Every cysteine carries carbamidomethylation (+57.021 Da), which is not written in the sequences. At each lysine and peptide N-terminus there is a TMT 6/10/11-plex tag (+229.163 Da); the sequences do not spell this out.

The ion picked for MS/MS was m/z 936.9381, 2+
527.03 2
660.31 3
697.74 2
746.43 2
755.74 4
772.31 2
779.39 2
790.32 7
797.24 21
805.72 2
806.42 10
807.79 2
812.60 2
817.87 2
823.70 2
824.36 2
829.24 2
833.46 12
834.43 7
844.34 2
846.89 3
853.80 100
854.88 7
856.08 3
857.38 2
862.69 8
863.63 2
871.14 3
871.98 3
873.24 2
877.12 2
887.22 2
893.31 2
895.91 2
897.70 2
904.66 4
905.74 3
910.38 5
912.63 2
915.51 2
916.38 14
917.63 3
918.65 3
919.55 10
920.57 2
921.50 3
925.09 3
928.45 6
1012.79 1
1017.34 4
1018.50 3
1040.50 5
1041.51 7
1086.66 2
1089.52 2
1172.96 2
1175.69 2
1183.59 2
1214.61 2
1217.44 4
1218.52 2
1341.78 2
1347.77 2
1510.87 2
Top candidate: AQTSSEPSAEEYTLM
Posterior probability: 45%
Ion assignments:
b6	833.46
b6 M+1	834.43
b8	1017.34
b8 M+1	1018.50
y9	1040.50
b10	1217.44
b10 M+1	1218.52

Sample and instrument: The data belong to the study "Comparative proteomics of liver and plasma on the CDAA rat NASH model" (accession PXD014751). Origin (species): Rattus norvegicus. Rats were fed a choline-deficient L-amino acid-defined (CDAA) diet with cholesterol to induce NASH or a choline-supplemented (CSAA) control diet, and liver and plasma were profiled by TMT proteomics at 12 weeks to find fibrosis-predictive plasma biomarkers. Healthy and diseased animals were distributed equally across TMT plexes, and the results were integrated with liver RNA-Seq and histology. For digestion, trypsin was used. Acquisition: CID on Orbitrap Fusion Lumos. Low-resolution MS/MS; allow 0.5 m/z on fragment masses.